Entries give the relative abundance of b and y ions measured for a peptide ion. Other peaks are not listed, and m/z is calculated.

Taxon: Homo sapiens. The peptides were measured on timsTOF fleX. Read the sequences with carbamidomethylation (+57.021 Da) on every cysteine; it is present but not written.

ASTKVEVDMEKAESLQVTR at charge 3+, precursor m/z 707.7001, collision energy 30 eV
mz 487.287 intens 49 "b5"
mz 516.296 intens 64 "y9²⁺"
mz 646.337 intens 100 "y11²⁺"
mz 703.410 intens 70 "y6"
mz 715.398 intens 67 "b7"
mz 809.903 intens 54 "b15²⁺"
mz 817.906 intens 67 "y14²⁺"
mz 830.425 intens 52 "b8"
mz 832.452 intens 57 "y7"
mz 903.489 intens 38 "y8"
mz 961.466 intens 55 "b9"
mz 1218.604 intens 35 "b11"

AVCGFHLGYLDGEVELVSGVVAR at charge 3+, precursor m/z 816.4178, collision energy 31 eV
mz 344.211 intens 26 "y7²⁺"
mz 345.224 intens 44 "y3"
mz 400.753 intens 39 "y8²⁺"
mz 444.293 intens 17 "y4"
mz 465.274 intens 24 "y9²⁺"
mz 501.314 intens 32 "y5"
mz 503.234 intens 22 "b9²⁺"
mz 514.809 intens 44 "y10²⁺"
mz 535.233 intens 18 "b5"
mz 559.776 intens 35 "b10²⁺"
mz 579.330 intens 4 "y11²⁺"
mz 588.346 intens 53 "y6"
mz 617.290 intens 24 "b11²⁺"
mz 645.800 intens 28 "b12²⁺"
mz 672.292 intens 26 "b6"
mz 687.415 intens 100 "y7"
mz 710.322 intens 71 "b13²⁺"
mz 721.896 intens 29 "y14²⁺"
mz 759.856 intens 40 "b14²⁺"
mz 785.376 intens 6 "b7"
mz 800.499 intens 61 "y8"
mz 824.377 intens 50 "b15²⁺"
mz 880.919 intens 68 "b16²⁺"
mz 929.541 intens 56 "y9"
mz 930.453 intens 53 "b17²⁺"
mz 973.969 intens 30 "b18²⁺"
mz 1002.480 intens 23 "b19²⁺"
mz 1005.461 intens 18 "b9"
mz 1028.610 intens 28 "y10"
mz 1052.014 intens 39 "b20²⁺"
mz 1101.549 intens 17 "b21²⁺"
mz 1118.545 intens 4 "b10"
mz 1139.070 intens 17 "y21²⁺"
mz 1157.652 intens 4 "y11"
mz 1214.674 intens 16 "y12"
mz 1233.572 intens 16 "b11"
mz 1290.594 intens 20 "b12"
mz 1518.705 intens 17 "b14"

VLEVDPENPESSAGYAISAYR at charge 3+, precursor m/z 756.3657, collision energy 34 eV
mz 342.202 intens 29 "b3"
mz 409.219 intens 38 "y3"
mz 422.222 intens 33 "y7²⁺"
mz 441.271 intens 47 "b4"
mz 496.251 intens 68 "y4"
mz 529.767 intens 37 "y10²⁺"
mz 556.298 intens 29 "b5"
mz 609.336 intens 62 "y5"
mz 653.350 intens 4 "b6"
mz 680.373 intens 95 "y6"
mz 686.331 intens 36 "y13²⁺"
mz 782.393 intens 22 "b7"
mz 843.436 intens 37 "y7"
mz 856.400 intens 48 "y16²⁺"
mz 896.436 intens 33 "b8"
mz 900.457 intens 100 "y8"
mz 913.913 intens 32 "y17²⁺"
mz 963.447 intens 38 "y18²⁺"
mz 971.495 intens 4 "y9"
mz 1027.969 intens 27 "y19²⁺"
mz 1058.526 intens 25 "y10"
mz 1122.531 intens 20 "b10"
mz 1145.559 intens 12 "y11"
mz 1209.563 intens 16 "b11"
mz 1274.601 intens 4 "y12"
mz 1296.595 intens 25 "b12"
mz 1367.633 intens 18 "b13"
mz 1371.654 intens 5 "y13"
mz 1424.654 intens 16 "b14"

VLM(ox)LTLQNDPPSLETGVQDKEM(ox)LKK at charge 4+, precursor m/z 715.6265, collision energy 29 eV
mz 360.195 intens 35 "b3"
mz 473.279 intens 38 "b4"
mz 574.327 intens 42 "b5"
mz 687.411 intens 7 "b6"
mz 767.911 intens 58 "y13²⁺"
mz 792.465 intens 35 "y6"
mz 811.427 intens 50 "y14²⁺"
mz 815.470 intens 23 "b7"
mz 859.953 intens 62 "y15²⁺"
mz 908.480 intens 100 "y16²⁺"
mz 965.993 intens 8 "y17²⁺"
mz 1023.015 intens 54 "y18²⁺"
mz 1044.539 intens 28 "b9"
mz 1141.592 intens 7 "b10"
mz 1324.170 intens 7 "y23²⁺"

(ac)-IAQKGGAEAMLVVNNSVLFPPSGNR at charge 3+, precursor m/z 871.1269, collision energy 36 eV
mz 444.240 intens 39 "y8²⁺"
mz 606.326 intens 73 "b12²⁺"
mz 813.419 intens 88 "b16²⁺"
mz 872.464 intens 100 "y16²⁺"
mz 919.496 intens 24 "b18²⁺"
mz 993.030 intens 58 "b19²⁺"
mz 1112.577 intens 50 "b11"
mz 1211.645 intens 59 "b12"
mz 1228.639 intens 12 "y24²⁺"

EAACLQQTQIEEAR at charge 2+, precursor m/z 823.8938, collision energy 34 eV
mz 504.241 intens 52 "y4"
mz 545.239 intens 100 "b5"
mz 617.325 intens 49 "y5"
mz 673.297 intens 41 "b6"
mz 745.384 intens 21 "y6"
mz 801.356 intens 28 "b7"
mz 846.432 intens 83 "y7"
mz 902.404 intens 30 "b8"
mz 974.490 intens 38 "y8"
mz 1102.549 intens 39 "y9"
mz 1143.546 intens 17 "b10"
mz 1472.669 intens 37 "b13"

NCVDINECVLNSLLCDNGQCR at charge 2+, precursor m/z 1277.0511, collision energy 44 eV
mz 489.176 intens 29 "b4"
mz 520.230 intens 72 "y4"
mz 602.260 intens 100 "b5"
mz 634.273 intens 27 "y5"
mz 716.303 intens 22 "b6"
mz 749.299 intens 12 "y6"
mz 909.330 intens 29 "y7"
mz 1022.414 intens 54 "y8"
mz 1104.445 intens 12 "b9"
mz 1217.529 intens 52 "b10"
mz 1222.530 intens 57 "y10"
mz 1531.688 intens 11 "b13"

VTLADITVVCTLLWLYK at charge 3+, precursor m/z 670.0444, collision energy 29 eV
mz 418.257 intens 86 "y6²⁺"
mz 423.260 intens 76 "y3"
mz 500.271 intens 100 "b5"
mz 548.797 intens 55 "y8²⁺"
mz 598.331 intens 76 "y9²⁺"
mz 609.340 intens 66 "y4"
mz 613.356 intens 48 "b6"
mz 698.389 intens 80 "y11²⁺"
mz 714.403 intens 42 "b7"
mz 722.424 intens 73 "y5"
mz 813.472 intens 47 "b8"
mz 835.508 intens 60 "y6"
mz 936.555 intens 75 "y7"
mz 955.029 intens 59 "y16²⁺"
mz 1096.586 intens 13 "y8"
mz 1195.654 intens 74 "y9"
mz 1399.786 intens 55 "b13"

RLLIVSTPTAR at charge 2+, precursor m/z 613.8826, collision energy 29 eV
mz 383.277 intens 74 "b3"
mz 632.336 intens 100 "y6"
mz 783.509 intens 91 "b7"
mz 844.489 intens 33 "y8"
mz 1052.646 intens 69 "b10"